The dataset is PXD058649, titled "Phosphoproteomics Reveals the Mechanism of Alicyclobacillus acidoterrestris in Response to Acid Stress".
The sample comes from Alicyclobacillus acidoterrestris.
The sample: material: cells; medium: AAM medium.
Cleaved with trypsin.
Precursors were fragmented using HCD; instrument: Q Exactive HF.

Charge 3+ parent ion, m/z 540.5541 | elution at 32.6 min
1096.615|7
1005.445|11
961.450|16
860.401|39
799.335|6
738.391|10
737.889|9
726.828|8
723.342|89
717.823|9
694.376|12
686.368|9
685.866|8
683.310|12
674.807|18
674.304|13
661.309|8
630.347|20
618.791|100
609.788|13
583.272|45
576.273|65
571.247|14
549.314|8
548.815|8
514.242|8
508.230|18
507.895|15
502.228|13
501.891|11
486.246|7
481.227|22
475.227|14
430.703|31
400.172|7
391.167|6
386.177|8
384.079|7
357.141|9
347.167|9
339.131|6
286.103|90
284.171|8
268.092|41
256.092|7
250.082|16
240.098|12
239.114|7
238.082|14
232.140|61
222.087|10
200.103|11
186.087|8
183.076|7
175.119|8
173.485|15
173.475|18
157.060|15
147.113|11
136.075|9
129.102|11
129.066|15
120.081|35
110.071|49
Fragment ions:
ion	m/z
y1	175.119
y2	232.140
y3	347.167
y4	475.227
y5	576.273
y6	723.342
y7	860.401
y7^2	430.703
y8	961.450
y8^2	481.227
y10^2	583.272
y11^2	618.791
y12^2	683.310
y13^2	726.828
b3	384.079
y11-H2O^2	609.788
y12-H2O^2	674.304
y13-H2O^2	717.823
b2-H3PO4	157.060
b3-H3PO4	286.103
b4-H3PO4	357.141
b8-H3PO4	799.335
b8-H3PO4^2	400.172
precursor-H3PO4^3	507.895
int AG	129.066
int TH	239.114
int HFTQ	514.242
imm. H	110.071
imm. F	120.081
precursor-H3PO4^3 iso1	508.230
y12-H2O^2 iso1	674.807
Match: S(ph)SEAGFTHFTQDGR
Chance of being right: 0.70
Other possibilities: SS(ph)EAGFTHFTQDGR - 0.30
Neutral mass: 1618.640 Da